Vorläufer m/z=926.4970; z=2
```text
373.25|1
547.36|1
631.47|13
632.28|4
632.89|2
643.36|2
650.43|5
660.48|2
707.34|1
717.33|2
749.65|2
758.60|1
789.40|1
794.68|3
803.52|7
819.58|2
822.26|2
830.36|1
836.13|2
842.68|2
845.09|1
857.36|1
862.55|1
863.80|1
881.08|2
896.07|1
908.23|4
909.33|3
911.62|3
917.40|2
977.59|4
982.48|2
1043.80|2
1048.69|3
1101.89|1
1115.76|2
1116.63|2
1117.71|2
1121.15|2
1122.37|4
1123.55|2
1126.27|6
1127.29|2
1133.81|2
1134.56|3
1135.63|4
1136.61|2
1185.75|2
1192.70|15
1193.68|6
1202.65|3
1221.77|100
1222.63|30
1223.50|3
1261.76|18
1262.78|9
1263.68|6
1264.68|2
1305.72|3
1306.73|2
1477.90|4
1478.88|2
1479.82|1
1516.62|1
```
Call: FVQGDIGSADLVNYLLK
Conf.: 99%
Monoisotopic mass: 1850.9778 Da
Bond coverage: 8 of 16
Order taken from the database: F1-V2, G4-D5, D10-V12, N13-K17
Marked peaks:
- 650.43: y5
- 977.59: y8
- 1048.69: y9
- 1135.63: y10
- 1192.70: y11
- 1305.72: y12
- 1477.90: y14
- 803.52: y15++
- 660.48: b6
- 1202.65: b12
- 1136.61: y10 iso1
- 1193.68: y11 iso1
- 1306.73: y12 iso1
- 1478.88: y14 iso1

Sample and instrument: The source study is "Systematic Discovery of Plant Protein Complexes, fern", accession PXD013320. The origin of the sample is Ceratopteris richardii. Experimental condition: run type: fraction series; material: frond extract; extract: native extract, size exclusion chromatography. Enzyme: trypsin. Spectra were acquired on Orbitrap Fusion. The fragment scans are low resolution (about ±0.5 m/z).